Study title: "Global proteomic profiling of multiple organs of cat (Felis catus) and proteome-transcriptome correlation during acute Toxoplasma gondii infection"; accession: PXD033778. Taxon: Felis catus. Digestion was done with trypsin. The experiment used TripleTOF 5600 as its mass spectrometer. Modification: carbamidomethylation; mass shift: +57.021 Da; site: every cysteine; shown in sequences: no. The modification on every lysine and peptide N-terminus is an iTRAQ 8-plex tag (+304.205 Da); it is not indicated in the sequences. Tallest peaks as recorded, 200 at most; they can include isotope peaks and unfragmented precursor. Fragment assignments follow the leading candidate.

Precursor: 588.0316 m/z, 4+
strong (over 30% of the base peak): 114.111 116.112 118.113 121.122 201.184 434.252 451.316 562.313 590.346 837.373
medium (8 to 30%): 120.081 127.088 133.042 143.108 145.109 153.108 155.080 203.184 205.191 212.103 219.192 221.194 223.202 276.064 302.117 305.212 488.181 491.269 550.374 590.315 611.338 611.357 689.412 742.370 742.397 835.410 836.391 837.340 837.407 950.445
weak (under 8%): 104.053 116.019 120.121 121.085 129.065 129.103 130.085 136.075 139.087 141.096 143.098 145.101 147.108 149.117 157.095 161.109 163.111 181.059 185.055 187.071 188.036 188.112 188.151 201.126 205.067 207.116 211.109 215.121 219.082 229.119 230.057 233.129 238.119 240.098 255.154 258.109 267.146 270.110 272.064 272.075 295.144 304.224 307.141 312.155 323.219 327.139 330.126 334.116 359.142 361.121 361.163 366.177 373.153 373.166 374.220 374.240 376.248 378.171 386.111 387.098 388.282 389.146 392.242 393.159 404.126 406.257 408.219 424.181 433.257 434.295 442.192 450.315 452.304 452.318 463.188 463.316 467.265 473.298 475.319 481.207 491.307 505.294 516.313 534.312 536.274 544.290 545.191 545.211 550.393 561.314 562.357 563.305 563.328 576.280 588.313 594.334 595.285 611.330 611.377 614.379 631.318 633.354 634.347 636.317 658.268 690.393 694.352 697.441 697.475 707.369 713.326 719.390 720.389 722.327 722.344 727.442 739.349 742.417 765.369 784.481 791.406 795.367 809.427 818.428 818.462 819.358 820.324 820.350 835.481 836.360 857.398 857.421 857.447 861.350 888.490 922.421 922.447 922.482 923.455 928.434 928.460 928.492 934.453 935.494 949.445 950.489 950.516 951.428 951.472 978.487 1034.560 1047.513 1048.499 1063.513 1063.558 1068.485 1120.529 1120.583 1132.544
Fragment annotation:
y1+ 451.316
y2+ 611.357
y3+ 742.397
y4+ 857.421
y5+ 928.460
b1+ 434.252
b2+ 562.313
b3+ 722.344
b4+ 837.373
b5+ 950.445
b6+ 1063.558
b7+ 1120.583
y1-NH3+ 434.295
y2-NH3+ 594.334
y14-H2O++ 949.445
b4-H2O+ 819.358
b4-NH3+ 820.350
a1+ 406.257
a2+ 534.312
a3+ 694.352
int(GPG) 212.103
int(PGM[+15.9949]) 302.117
int(GPGM[+15.9949]) 359.142
int(PGM[+15.9949]A) 373.153
int(QCD) 404.126
int(PGM[+15.9949]AD) 488.181
immonium M 104.053
immonium C(cam) 133.042
intact tag 305.212
reporter 114.111
reporter 116.112
reporter 118.113
reporter 120.121
reporter 121.122
y1+ isotope 452.318
Proposed sequence: EQCDLLGPGM[+15.9949]ADMCK (0.98)
Mods: oxidation on M10
Molecular formula: C82[13C]14H161N25[15N]2O32S4
Calculated mass: 2348.1094 Da
Mass error: -5.2 ppm
Backbone bonds with an ion: 12 of 14
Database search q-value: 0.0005
Protein: Prosaposin (PSAP, A0ABI7YHN0)
Precursor neutral mass: 2348.097 Da